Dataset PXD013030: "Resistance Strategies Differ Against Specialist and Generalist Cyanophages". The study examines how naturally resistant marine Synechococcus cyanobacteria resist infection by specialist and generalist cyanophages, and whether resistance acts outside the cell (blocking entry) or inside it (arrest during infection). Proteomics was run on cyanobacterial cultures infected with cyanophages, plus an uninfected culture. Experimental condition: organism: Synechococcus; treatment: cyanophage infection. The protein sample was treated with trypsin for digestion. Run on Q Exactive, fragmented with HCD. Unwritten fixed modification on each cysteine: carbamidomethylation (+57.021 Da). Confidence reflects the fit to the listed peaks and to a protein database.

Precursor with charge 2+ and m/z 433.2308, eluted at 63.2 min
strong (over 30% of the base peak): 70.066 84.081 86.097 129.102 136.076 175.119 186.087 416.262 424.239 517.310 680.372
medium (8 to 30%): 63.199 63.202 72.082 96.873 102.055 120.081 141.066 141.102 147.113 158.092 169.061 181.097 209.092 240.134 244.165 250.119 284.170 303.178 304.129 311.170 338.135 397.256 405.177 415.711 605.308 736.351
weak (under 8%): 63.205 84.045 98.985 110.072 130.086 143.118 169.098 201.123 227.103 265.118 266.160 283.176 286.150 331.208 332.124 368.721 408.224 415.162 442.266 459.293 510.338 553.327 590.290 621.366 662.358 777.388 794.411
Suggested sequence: ANYTIQR
Certainty: 99%
Formula: C37H60N12O12
Calculated monoisotopic mass: 864.4454 Da
Precursor mass error: +1.9 ppm
Share of listed intensity explained: 40%
Backbone bonds with an ion: 6 of 6
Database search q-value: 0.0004
Neutral mass: 864.447 Da
Annotation: 84.05 immonium Q-NH3, 86.10 immonium L/I, 136.08 immonium Y, 158.09 a2, 169.06 b2-NH3, 175.12 y1, 186.09 b2, 286.15 y2-NH3, 303.18 y2, 332.12 b3-NH3, 416.26 y3, 517.31 y4, 662.36 y5-H2O, 680.37 y5, 777.39 y6-NH3, 794.41 y6